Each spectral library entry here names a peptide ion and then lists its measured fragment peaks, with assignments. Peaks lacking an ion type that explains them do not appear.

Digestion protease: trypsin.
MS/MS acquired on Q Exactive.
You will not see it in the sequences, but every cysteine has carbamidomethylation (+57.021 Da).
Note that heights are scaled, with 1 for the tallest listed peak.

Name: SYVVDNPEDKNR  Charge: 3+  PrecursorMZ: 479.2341
102.056 / 0.02 [imm. E], 136.076 / 0.41 [imm. Y], 158.092 / 0.01 [y1-NH3],
171.150 / 0.23 [int VV-CO], 175.119 / 0.12 [y1], 187.108 / 0.04 [int VD-CO],
199.108 / 0.03 [int PE-CO], 199.145 / 0.06 [int VV], 215.104 / 0.06 [int VD],
223.108 / 1.00 [a2], 227.104 / 0.04 [int PE], 230.077 / 0.03 [int DN],
251.103 / 0.16 [b2], 272.136 / 0.01 [y2-NH3], 289.162 / 0.03 [y2],
314.172 / 0.04 [int VVD], 342.129 / 0.02 [int PED], 417.259 / 0.13 [y3],
428.203 / 0.02 [y7-NH3^2], 515.257 / 0.01 [y4-NH3], 532.284 / 0.12 [y4],
643.312 / 0.02 [y5-H2O], 661.330 / 0.09 [y5], 741.348 / 0.03 [y6-NH3],
758.381 / 0.68 [y6], 855.396 / 0.05 [y7-NH3], 872.428 / 0.14 [y7],
970.428 / 0.07 [y8-NH3], 987.451 / 0.24 [y8], 1086.525 / 0.07 [y9]
Confidence: 0.99

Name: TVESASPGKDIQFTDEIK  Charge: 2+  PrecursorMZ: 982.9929
101.072 / 0.07 [imm. Q], 102.055 / 0.04 [imm. E], 120.081 / 0.05 [imm. F],
129.102 / 0.38 [y1-H2O], 130.086 / 0.18 [y1-NH3], 131.082 / 0.02 [int SA-CO],
147.113 / 0.28 [y1], 159.077 / 0.03 [int SA], 173.129 / 1.00 [a2],
186.123 / 0.04 [int GK], 199.071 / 0.09 [int ES-H2O], 201.124 / 0.58 [b2],
217.082 / 0.08 [int ES], 245.075 / 0.06 [int DE], 260.197 / 0.20 [y2],
283.175 / 0.23 [int PGK], 312.153 / 0.05 [b3-H2O], 330.165 / 0.09 [b3],
346.126 / 0.03 [int TDE], 371.227 / 0.04 [y3-H2O], 399.187 / 0.07 [b4-H2O],
470.225 / 0.06 [b5-H2O], 504.270 / 0.05 [y4], 511.288 / 0.06 [int PGKDI],
605.311 / 0.07 [y5], 695.859 / 0.10 [y12^2], 752.380 / 0.13 [y6],
974.476 / 0.05 [parent-NH3^2], 1108.541 / 0.09 [y9], 1293.661 / 0.07 [y11],
1390.717 / 0.34 [y12]
Confidence: 0.99